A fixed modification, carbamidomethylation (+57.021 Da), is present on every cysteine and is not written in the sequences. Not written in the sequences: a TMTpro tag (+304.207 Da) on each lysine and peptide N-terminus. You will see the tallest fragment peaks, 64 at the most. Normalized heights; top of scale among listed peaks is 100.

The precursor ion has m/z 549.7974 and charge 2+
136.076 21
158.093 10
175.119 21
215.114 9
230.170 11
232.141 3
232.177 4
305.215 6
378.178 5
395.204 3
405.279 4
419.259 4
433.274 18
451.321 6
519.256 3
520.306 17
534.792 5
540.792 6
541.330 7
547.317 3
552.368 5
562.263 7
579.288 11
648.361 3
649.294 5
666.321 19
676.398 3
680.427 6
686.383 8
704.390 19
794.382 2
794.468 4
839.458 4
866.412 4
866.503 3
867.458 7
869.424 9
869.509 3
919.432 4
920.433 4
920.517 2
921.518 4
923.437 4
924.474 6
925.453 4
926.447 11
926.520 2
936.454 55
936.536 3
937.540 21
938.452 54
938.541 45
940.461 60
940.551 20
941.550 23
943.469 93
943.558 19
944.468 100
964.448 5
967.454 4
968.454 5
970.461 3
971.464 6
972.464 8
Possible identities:
#1 QSPSYGR, probability 98%
Mods: only the fixed ones; Molecular formula: C41[13C]7H76N12[15N]2O15; Calculated mass: 1097.5790 Da; Precursor error: +1.1 ppm; Explained intensity: 25%; Protein match: Hornerin (HRNR, Q86YZ3); Species: Homo sapiens; Observed mass: 1097.580 Da
Fragment ions: 175.119 (y1+), 232.141 (y2+), 395.204 (y3+), 579.288 (y5+), 666.321 (y6+), 433.274 (b1+), 520.306 (b2+), 704.390 (b4+), 867.458 (b5+), 924.474 (b6+), 158.093 (y1-NH3+), 215.114 (y2-NH3+), 378.178 (y3-NH3+), 562.263 (y5-NH3+), 649.294 (y6-NH3+), 686.383 (b4-H2O+), 405.279 (a1+), 676.398 (a4+), 839.458 (a5+), 540.792 (precursor-H2O++), 136.076 (Y immonium), 305.215 (whole tag)

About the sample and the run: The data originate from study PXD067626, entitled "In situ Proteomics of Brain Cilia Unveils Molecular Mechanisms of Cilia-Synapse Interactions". Sampled organism(s): Mus musculus. The sample: extract: streptavidin-enriched biotinylated proteins; fraction: fraction 6. Digestion of the proteins employed trypsin. Tandem mass spectra were obtained by HCD.